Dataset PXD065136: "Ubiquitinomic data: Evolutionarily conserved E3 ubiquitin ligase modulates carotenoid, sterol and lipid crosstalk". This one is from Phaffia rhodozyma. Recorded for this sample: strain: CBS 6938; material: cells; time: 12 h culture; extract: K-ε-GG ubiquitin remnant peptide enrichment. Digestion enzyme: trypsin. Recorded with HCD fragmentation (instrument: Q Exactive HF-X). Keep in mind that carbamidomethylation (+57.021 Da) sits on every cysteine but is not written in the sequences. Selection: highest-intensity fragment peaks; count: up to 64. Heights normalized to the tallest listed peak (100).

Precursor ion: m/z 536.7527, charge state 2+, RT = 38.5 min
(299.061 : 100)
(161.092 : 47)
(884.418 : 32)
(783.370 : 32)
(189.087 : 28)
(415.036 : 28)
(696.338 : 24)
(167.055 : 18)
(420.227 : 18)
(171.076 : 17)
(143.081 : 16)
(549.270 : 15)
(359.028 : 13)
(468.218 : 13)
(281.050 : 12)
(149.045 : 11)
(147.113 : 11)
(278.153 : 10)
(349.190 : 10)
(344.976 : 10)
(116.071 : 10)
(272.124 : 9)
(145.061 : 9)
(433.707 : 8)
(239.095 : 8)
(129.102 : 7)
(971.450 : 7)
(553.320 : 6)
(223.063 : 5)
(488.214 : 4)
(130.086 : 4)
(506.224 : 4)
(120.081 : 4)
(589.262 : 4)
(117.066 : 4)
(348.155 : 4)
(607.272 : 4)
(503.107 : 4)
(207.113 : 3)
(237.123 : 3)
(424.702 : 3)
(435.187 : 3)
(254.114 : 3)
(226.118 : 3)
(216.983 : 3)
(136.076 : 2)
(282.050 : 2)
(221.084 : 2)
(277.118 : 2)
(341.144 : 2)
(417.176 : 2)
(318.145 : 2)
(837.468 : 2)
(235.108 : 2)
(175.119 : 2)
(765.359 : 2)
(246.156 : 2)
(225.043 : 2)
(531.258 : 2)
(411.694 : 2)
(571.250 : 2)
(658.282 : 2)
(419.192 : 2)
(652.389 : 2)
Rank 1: TSTSFEAAMK (high, 99%)
Chemical formula: C45H73N11O17S
Calculated mass: 1071.4907 Da
Intensity explained: 51%
Bonds covered: 9 of 9
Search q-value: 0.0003
From protein: Ammonium-dependent carbamoyl phosphate synthetase (A0A0F7SR08)
Taxon: Phaffia rhodozyma
Observed mass: 1071.491 Da
Residues whose order the peaks leave open: none
Ion assignments: immonium F 120.081; y1-H2O 129.102; y1-NH3 130.086; AA internal 143.081; y1 147.113; a2 161.092; b2-H2O 171.076; b2 189.087; SF-CO internal 207.113; SF internal 235.108; b3-H2O 272.124; FE internal 277.118; y2 278.153; FEA internal 348.155; y3 349.190; FEAA internal 419.192; y4 420.227; y8-H2O(2+) 433.707; SFEA internal 435.187; b5-H2O 506.224; y5-H2O 531.258; y5 549.270; y6 696.338; y7-H2O 765.359; y7 783.370; y8 884.418; y9 971.450